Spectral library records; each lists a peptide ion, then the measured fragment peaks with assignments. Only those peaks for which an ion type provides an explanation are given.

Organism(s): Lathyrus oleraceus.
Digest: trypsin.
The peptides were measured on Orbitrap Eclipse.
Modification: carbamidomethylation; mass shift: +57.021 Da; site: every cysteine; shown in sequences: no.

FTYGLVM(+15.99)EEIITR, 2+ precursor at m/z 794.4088
120.081 718 imm. F
136.076 969 imm. Y
175.119 233 y1
221.092 202 internal YG
221.129 589 a2
231.113 337 b2-H2O
237.124 221 internal TY-CO
247.110 68 internal VM(+15.99)
249.124 379 b2
265.119 76 internal TY
276.167 348 y2
322.140 240 internal TYG
334.177 292 internal YGL
389.252 351 y3
394.177 186 b3-H2O
417.215 109 internal GLVM(+15.99)
435.226 93 internal TYGL
451.199 70 b4-H2O
454.233 76 y7^2+
469.210 205 b4
502.336 313 y4
503.766 87 y8^2+
554.297 171 a5
564.283 141 b5-H2O
582.295 92 b5
631.379 325 y5
670.348 77 y11^2+
742.414 64 y6-H2O
760.421 570 y6
843.457 756 y7-CH4SO
907.456 999 y7
942.526 764 y8-CH4SO
1006.524 715 y8
1055.609 170 y9-CH4SO
1112.631 450 y10-CH4SO
1119.604 150 y9
1176.629 431 y10
1275.694 168 y11-CH4SO
1339.693 104 y11
Estimated probability: 0.99

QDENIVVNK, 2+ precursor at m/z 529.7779
84.044 306 imm. E-H2O
84.081 139 imm. K-NH3
86.096 76 imm. L/I
101.071 91 a1
102.055 113 imm. E
129.102 469 y1-H2O
130.086 149 y1-NH3
147.113 285 y1
171.149 76 internal VV-CO
199.144 62 internal VV
214.119 54 internal VN
226.083 218 b2-H2O
227.067 273 b2-NH3
243.146 85 y2-H2O
244.093 214 b2
244.130 239 y2-NH3
261.156 999 y2
327.203 62 internal NIV
343.199 75 y3-NH3
355.126 59 b3-H2O
356.109 141 b3-NH3
357.178 54 internal ENI
359.121 54 internal DEN
360.225 769 y3
373.136 52 b3
459.294 839 y4
469.169 170 b4-H2O
470.153 362 b4-NH3
472.205 64 internal DENI
487.180 54 b4
520.773 978 precursor-H2O^2+
521.267 62 precursor-NH3^2+
572.378 238 y5
582.253 373 b5-H2O
583.237 422 b5-NH3
681.321 340 b6-H2O
682.305 68 b6-NH3
686.420 191 y6
780.392 177 b7-H2O
815.462 179 y7
930.490 123 y8
Estimated probability: 0.99

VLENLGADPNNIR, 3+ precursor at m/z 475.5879
101.071 25 internal GA-CO
129.065 31 internal GA
175.119 94 y1
185.165 160 a2
187.071 32 internal AD
200.139 61 internal NL-CO
212.102 39 internal PN
213.159 104 b2
215.139 30 internal LE-CO
226.082 41 internal EN-H2O
228.134 39 internal NL
243.133 29 internal LE
244.092 93 internal EN
288.203 39 y2
298.661 67 y5-NH3^2+
307.174 356 y5^2+
326.146 41 internal PNN
339.166 40 internal LEN-H2O
342.201 28 b3
357.176 118 internal LEN
364.688 31 y6^2+
402.246 120 y3
456.245 176 b4
499.262 57 y4-NH3
516.289 264 y4
569.329 52 b5
596.314 109 y5-NH3
609.323 56 b6-NH3
613.341 999 y5
626.350 36 b6
728.368 98 y6
799.405 51 y7
856.423 86 y8
Estimated probability: 0.99

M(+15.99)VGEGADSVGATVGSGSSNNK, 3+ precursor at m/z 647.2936
129.102 105 y1-H2O
147.112 44 y1
219.116 205 a2
247.112 100 b2
258.145 40 internal TVG
304.133 42 b3
375.200 38 y3
433.173 44 b4
462.231 43 y4
549.264 59 y5
561.232 47 b6
606.286 170 y6
676.265 94 b7
693.318 177 y7
732.327 92 y8-H2O
733.312 72 y8-NH3
745.285 166 b8-H2O
750.340 999 y8
763.296 165 b8
844.347 75 b9-H2O
849.408 206 y9
862.366 99 b9
901.382 57 b10-H2O
919.383 139 b10
926.422 36 b11-CH4SO
950.456 126 y10
990.420 58 b11
1060.499 87 y12-H2O
1073.458 132 b12-H2O
1078.512 122 y12
1091.477 49 b12
Estimated probability: 0.99

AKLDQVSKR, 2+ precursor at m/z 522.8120
84.080 262 imm. K-NH3
175.119 182 y1
200.139 330 b2
295.214 77 b3-H2O
313.224 112 b3
390.246 111 y3
423.246 205 y7^2+
428.252 70 b4
487.293 338 y8^2+
489.315 121 y4
513.805 63 precursor-H2O^2+
514.296 77 precursor-NH3^2+
600.349 49 y5-NH3
617.374 318 y5
732.401 596 y6
845.484 999 y7
870.507 46 b8
Estimated probability: 0.99